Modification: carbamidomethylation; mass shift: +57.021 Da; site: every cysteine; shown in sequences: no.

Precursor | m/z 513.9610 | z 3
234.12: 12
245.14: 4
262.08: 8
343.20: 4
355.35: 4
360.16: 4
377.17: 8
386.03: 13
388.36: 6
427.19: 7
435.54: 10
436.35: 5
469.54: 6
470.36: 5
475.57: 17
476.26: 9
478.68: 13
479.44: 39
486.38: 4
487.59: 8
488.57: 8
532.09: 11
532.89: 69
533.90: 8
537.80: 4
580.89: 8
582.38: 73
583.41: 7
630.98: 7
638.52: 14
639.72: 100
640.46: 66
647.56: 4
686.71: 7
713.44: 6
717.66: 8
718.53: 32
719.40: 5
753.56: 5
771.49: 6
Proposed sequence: NFDVGHVPIR[Label:13C(6)15N(4)]LPR[Label:13C(6)15N(4)]
Confidence in the match: 99%
Modified residues: a heavy SILAC label on R10 and a heavy SILAC label on R13
Elemental formula: C57[13C]12H110N14[15N]8O17
Bonds covered: 5 of 12
From protein: Methionine aminopeptidase 2 (METAP2, P50579)
Organism: Homo sapiens
Measured neutral mass: 1538.861 Da
Assignments: a2 = 234.12; b2-NH3 = 245.14; b2 = 262.08; b3-NH3 = 360.16; y6++ = 386.03; b4 = 476.26; y9++ = 532.89; y10++ = 582.38; y11++ = 639.72; y12++ = 713.44; y6 = 771.49

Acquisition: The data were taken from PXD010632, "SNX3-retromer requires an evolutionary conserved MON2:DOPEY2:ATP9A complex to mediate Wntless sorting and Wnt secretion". Organism: Homo sapiens. SILAC-labelled (light/medium/heavy) RPE-1 cells lysed in NP40 buffer; GFP nanotrap immunoisolation; pooled beads eluted in LDS buffer; SDS-PAGE separation; LC-MS/MS on LTQ Orbitrap Velos. The sample: strain: RPE-1; material: cell lysate; extract: GFP nanotrap immunoprecipitation; silac channels: GFP (light), GFP-SNX3 (medium), GFP-SNX12 (heavy). Protease for the digest: trypsin. The instrument in this experiment was LTQ Orbitrap Velos; ions were fragmented by CID. Fragment tolerance: 0.5 m/z.